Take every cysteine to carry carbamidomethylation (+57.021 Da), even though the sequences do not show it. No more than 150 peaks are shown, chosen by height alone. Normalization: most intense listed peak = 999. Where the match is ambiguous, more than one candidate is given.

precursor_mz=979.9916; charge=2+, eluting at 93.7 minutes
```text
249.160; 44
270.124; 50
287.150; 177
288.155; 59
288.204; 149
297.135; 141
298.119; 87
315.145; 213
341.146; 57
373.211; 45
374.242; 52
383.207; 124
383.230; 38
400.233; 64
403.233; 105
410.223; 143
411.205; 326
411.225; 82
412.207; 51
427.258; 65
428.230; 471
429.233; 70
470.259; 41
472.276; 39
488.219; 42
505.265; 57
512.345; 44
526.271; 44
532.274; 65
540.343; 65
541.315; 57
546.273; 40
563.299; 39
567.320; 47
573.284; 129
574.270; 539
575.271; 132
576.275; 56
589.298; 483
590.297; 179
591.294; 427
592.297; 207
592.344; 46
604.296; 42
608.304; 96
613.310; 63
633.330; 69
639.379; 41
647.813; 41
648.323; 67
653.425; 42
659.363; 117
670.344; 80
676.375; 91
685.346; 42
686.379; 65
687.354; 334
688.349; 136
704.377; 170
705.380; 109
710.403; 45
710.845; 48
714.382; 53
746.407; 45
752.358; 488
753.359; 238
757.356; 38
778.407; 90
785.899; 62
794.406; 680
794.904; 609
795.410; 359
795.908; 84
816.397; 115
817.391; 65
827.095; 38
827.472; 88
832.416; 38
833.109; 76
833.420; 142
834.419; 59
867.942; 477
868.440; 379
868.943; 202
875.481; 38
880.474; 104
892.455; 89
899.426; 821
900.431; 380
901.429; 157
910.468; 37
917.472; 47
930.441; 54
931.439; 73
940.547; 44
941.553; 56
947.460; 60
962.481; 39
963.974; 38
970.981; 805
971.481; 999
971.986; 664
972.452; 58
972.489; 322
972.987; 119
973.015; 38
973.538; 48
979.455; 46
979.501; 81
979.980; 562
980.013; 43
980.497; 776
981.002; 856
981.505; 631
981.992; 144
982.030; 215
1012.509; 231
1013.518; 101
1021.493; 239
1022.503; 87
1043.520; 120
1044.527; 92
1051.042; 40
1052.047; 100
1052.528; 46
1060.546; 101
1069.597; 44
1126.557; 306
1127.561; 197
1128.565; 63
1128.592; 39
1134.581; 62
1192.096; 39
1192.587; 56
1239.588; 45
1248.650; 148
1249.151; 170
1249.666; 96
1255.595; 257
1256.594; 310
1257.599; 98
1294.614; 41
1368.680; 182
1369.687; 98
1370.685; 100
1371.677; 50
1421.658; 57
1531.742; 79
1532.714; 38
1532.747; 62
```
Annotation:
m/z 287.150: a(2)
m/z 288.155: a(2) 13C
m/z 288.204: y(2)
m/z 297.135: b(2)-H2O
m/z 298.119: b(2)-NH3
m/z 315.145: b(2)
m/z 400.233: a(3)
m/z 403.233: y(3)
m/z 410.223: b(3)-H2O
m/z 411.205: b(3)-NH3
m/z 411.225: b(3)-H2O 13C
m/z 412.207: b(3)-NH3 13C
m/z 428.230: b(3)
m/z 429.233: b(3) 13C
m/z 470.259: LENI internal
m/z 532.274: y(4)
m/z 563.299: a(4)
m/z 573.284: b(4)-H2O
m/z 574.270: b(4)-NH3
m/z 575.271: b(4)-NH3 13C
m/z 576.275: b(4)-NH3 13C2
m/z 589.298: y(5)
m/z 590.297: y(5) 13C
m/z 591.294: b(4)
m/z 592.297: b(4) 13C
m/z 687.354: b(5)-NH3
m/z 704.377: b(5)
m/z 705.380: b(5) 13C
m/z 752.358: y(6)
m/z 753.359: y(6) 13C
m/z 816.397: b(6)-NH3
m/z 833.420: b(6)
m/z 834.419: b(6) 13C
m/z 899.426: y(7)
m/z 900.431: y(7) 13C
m/z 901.429: y(7) 13C2
m/z 930.441: b(7)-NH3
m/z 947.460: b(7)
m/z 970.981: precursor-H2O^2+
m/z 971.481: precursor-H2O^2+ 13C
m/z 971.986: precursor-H2O^2+ 13C2
m/z 972.489: precursor-H2O^2+ 13C3
m/z 1012.509: y(8)
m/z 1013.518: y(8) 13C
m/z 1043.520: b(8)-NH3
m/z 1044.527: b(8)-NH3 13C
m/z 1060.546: b(8)
m/z 1126.557: y(9)
m/z 1127.561: y(9) 13C
m/z 1128.565: y(9) 13C2
m/z 1255.595: y(10)
m/z 1256.594: y(10) 13C
m/z 1257.599: y(10) 13C2
m/z 1368.680: y(11)
m/z 1369.687: y(11) 13C
m/z 1370.685: b(10)
m/z 1371.677: b(10) 13C
m/z 1531.742: y(12)
m/z 1532.747: y(12) 13C
Proposed sequence: QWLYLENIFYGEDIR
P(correct): 50%
Could also be: QWIYLENIFYGEDIR [50%]
Leucine and isoleucine cannot be told apart here.

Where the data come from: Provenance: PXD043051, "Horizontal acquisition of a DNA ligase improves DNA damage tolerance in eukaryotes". The material is from Adineta vaga. Recorded for this sample: material: whole animal soluble protein extract. Digestion of the proteins employed trypsin. The data come from timsTOF Pro.